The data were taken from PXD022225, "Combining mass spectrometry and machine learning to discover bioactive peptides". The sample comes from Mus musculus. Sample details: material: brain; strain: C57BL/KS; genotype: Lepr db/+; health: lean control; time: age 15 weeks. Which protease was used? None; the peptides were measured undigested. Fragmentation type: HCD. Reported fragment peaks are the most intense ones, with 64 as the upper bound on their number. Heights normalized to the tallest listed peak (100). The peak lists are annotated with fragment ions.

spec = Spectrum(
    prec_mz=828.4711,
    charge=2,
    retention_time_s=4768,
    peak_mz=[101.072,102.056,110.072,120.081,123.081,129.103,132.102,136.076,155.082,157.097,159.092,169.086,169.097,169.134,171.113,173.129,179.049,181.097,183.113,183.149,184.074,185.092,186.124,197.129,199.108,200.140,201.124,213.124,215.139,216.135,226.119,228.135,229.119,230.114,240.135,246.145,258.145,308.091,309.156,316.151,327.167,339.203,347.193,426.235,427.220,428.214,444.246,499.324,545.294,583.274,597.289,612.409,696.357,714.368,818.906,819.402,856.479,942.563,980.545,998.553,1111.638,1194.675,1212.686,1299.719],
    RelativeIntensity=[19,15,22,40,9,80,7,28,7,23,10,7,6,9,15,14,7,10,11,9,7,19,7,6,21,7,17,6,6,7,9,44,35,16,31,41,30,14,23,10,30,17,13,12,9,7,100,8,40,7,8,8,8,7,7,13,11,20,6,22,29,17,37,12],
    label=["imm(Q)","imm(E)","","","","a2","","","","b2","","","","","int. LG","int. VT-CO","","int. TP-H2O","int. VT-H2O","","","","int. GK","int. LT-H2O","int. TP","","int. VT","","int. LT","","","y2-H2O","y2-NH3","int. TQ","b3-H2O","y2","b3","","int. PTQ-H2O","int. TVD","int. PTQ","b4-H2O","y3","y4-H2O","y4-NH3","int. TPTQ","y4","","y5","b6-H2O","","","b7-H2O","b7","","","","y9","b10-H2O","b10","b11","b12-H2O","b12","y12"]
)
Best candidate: GVTVDELGKVLTPTQV (very strong, 99%)
Modifications: none | Explained intensity: 75% | Bonds covered: 9 of 15 | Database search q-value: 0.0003 | Species: Mus musculus